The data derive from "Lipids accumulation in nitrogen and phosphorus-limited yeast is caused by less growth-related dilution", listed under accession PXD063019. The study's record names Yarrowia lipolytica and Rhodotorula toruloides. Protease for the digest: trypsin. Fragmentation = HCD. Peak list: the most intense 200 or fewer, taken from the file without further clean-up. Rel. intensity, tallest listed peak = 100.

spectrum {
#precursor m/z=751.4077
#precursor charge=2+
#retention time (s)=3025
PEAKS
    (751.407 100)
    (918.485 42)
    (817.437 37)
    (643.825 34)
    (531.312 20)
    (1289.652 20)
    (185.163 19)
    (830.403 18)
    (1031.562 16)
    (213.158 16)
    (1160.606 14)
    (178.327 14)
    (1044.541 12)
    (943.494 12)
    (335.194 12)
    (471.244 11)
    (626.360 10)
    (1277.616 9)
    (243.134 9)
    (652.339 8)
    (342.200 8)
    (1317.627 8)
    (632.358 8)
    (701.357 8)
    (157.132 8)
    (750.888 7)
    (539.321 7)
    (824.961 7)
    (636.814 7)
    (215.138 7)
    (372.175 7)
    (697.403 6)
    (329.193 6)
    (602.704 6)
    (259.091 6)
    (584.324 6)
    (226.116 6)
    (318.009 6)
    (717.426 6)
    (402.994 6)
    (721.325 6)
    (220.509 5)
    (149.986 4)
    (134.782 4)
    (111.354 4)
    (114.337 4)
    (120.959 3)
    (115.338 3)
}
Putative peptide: VLEQ(+0.98)LTGQTPVTSK - 99%
Modified residues: deamidation on Q4
Elemental formula: C65H112N16O24
Monoisotopic mass: 1500.8035 Da
Share of listed intensity explained: 61%
Backbone bonds with an ion: 8 of 13
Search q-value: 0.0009
Residues whose order the peaks leave open: V1-L2, G7-Q8, P10-V11, T12-K14
Peak labels: 751.407 [prec^2], 918.485 [y9], 817.437 [y8], 531.312 [y5], 1289.652 [y12], 185.163 [a2], 1031.562 [y10], 213.158 [b2], 1160.606 [y11], 335.194 [y3], 471.244 [b4], 243.134 [int(LE)], 342.200 [b3], 632.358 [y6], 636.814 [y12-17^2], 215.138 [int(LT)], 372.175 [int(LEQ(+0.98))], 259.091 [int(EQ(+0.98))], 584.324 [b5]